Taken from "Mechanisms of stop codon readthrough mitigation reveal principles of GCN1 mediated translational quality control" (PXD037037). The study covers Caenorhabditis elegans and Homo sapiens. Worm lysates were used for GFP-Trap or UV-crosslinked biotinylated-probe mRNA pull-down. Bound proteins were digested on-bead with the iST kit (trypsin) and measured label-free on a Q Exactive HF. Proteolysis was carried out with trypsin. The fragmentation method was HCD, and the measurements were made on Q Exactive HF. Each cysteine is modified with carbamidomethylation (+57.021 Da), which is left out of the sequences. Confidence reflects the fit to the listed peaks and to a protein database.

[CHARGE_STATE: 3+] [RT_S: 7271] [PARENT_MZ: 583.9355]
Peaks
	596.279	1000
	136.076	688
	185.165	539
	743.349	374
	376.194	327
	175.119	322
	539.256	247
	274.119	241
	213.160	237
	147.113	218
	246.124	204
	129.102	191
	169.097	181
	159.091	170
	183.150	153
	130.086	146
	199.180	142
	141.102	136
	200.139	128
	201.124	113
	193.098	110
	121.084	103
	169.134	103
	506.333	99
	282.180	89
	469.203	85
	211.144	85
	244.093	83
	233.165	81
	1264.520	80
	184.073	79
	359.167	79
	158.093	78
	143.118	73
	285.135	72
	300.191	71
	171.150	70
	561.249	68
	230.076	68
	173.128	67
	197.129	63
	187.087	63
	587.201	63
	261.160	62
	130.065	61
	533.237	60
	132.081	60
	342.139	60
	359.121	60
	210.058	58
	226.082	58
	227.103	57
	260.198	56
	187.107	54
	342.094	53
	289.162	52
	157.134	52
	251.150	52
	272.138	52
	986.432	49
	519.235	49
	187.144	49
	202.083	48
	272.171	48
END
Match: LVSWYDNEFGYSNR [near certain]
Modified residues: none
Chemical formula: C80H108N20O25
Calculated monoisotopic mass: 1748.7794 Da
Precursor mass error: +3.0 ppm
Intensity explained: 63%
Cleavages seen: 10 of 13
Order not fixed by the main ion series: L1-V2, Y5-D6, N7-E8
What each peak is: 136.076 (imm Y) | 158.093 (y1-17) | 159.091 (imm W) | 169.097 (int(VS-18)) | 175.119 (y1) | 184.073 (int(SN-18)) | 185.165 (a2) | 187.107 (int(VS)) | 202.083 (int(SN)) | 213.160 (b2) | 226.082 (int(NE-18)) | 230.076 (int(DN)) | 244.093 (int(NE)) | 246.124 (int(SW-28)) | 272.138 (y2-17) | 274.119 (int(SW)) | 282.180 (b3-18) | 289.162 (y2) | 300.191 (b3) | 359.121 (int(DNE)) | 359.167 (y3-17) | 376.194 (y3) | 539.256 (y4) | 596.279 (y5) | 743.349 (y6) | 986.432 (y8) | 1264.520 (y10)